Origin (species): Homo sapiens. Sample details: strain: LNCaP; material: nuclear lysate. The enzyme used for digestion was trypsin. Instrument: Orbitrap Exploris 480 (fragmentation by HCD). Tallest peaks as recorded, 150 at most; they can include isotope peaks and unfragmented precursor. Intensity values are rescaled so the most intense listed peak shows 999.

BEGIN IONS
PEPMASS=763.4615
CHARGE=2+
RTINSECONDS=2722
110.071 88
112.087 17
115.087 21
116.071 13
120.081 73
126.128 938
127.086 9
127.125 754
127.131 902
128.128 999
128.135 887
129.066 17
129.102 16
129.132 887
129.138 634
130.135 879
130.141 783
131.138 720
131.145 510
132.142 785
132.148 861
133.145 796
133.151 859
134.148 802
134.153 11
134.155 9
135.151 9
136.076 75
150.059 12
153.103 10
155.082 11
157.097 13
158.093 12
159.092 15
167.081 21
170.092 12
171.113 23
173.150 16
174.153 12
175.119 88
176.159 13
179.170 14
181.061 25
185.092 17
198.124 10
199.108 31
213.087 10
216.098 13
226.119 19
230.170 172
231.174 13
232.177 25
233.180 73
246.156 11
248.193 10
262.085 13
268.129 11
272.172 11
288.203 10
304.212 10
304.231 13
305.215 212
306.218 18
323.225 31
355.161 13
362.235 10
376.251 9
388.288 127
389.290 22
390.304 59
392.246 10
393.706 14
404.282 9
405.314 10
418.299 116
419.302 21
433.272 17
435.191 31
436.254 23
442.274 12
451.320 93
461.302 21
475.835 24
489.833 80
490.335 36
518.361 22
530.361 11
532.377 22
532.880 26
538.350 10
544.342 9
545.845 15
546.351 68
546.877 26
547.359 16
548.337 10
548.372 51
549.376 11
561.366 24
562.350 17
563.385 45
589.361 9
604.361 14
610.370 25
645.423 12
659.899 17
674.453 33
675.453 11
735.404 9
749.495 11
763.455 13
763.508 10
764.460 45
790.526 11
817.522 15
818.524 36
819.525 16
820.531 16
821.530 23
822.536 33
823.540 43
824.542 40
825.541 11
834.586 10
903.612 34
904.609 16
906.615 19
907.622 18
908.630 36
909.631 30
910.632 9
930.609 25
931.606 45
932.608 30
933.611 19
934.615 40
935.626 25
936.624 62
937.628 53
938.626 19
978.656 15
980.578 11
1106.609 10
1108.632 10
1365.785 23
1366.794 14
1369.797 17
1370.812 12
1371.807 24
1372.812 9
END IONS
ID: (+304.21)-LQK(+304.21)LPTSM (confidence 90%)
Chemical formula: C56[13C]14H122N12[15N]4O18S | Theoretical neutral mass: 1524.9195 Da | Bonds covered: 6 of 7 | Protein's organism: Homo sapiens | Residues whose order the peaks leave open: P5-T6
Explained peaks: y1 150.059, y4 435.191, y6 980.578, y7 1108.632, b1 418.299, b2 546.351, b3 978.656, b6(2+) 645.423, a1 390.304, a2 518.361, intact tag 305.215, reporter 126.128, reporter 127.125, reporter 127.131, reporter 128.128, reporter 128.135, reporter 129.132, reporter 129.138, reporter 130.135, reporter 130.141, reporter 131.138, reporter 131.145, reporter 132.142, reporter 132.148, reporter 133.145, reporter 133.151, reporter 134.148, reporter 134.153, reporter 134.155, reporter 135.151, intact tag+i 306.218, b1+i 419.302, b2+i 547.359